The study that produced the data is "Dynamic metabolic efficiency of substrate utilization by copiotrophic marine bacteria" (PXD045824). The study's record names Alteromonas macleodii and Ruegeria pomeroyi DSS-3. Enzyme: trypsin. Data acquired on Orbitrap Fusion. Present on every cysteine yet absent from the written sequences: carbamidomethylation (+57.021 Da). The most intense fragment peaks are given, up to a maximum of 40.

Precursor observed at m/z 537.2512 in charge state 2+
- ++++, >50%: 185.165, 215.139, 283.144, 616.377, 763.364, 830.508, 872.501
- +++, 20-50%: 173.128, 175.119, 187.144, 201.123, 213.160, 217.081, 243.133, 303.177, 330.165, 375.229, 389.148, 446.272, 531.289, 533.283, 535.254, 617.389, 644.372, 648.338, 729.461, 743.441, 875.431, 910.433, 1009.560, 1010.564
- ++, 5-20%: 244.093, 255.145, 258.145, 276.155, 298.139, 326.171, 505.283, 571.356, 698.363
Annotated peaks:
y2: 276.155
y4: 535.254
y5: 648.338
y6: 763.364
y7: 910.433
y2-H2O: 258.145
a2: 283.144
int DIC: 389.148
Plausible peptides: {"YFDICVEK": "99%"}
Modified residues: only the fixed ones | Chemical formula: C49H72N10O15S | Calculated monoisotopic mass: 1072.4899 Da | Precursor mass error: -1.9 ppm | Explained intensity: 24% | Bonds covered: 5 of 7 | Protein match: Alkylhydroperoxidase AhpD family core domain protein (SPO3757, Q5LM06) | Neutral mass: 1072.488 Da | Order not shown by the fragments: C5-V6, E7-K8
Likely also present: TDIVILDGAR, charge 2, m/z 536.80; its peaks: y1 175.119, b2 217.081, y3 303.177, b3 330.165, y5 531.289, y6 644.372, y7 743.441